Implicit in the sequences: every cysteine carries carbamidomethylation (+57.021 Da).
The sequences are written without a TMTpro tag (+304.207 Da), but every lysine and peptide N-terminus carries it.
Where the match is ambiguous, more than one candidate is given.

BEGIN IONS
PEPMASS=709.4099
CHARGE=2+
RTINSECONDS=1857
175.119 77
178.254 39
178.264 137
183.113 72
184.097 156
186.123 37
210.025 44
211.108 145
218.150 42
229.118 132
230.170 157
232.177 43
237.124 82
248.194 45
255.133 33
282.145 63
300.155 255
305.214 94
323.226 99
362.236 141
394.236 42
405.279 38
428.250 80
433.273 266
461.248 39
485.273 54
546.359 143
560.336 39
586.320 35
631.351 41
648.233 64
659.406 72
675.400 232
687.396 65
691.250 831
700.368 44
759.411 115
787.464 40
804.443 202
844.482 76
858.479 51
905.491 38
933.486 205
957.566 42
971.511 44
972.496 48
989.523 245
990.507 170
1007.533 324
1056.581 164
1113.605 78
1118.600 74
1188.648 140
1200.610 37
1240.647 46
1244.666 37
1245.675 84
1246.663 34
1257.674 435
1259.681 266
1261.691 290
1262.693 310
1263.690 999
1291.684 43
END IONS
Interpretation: GPTVGAGLGAGTR, 90%
Formula: C54[13C]7H105N17[15N]2O19; Taxon: Mus musculus; Neutral mass: 1416.805 Da
Peaks accounted for:
175.119 → y1
305.214 → tag ion
362.236 → b1
461.248 → y5
560.336 → b3
631.351 → y7
659.406 → b4
759.411 → y9
787.464 → b6
844.482 → b7
858.479 → y10
957.566 → b8
1056.581 → y12

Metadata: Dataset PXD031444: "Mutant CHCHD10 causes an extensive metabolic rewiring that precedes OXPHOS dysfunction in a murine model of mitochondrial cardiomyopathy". Source species: Mus musculus. Sample conditions: material: heart. The peptides result from digestion with trypsin. Instrument used: Orbitrap Fusion Lumos. Fragmentation used: HCD.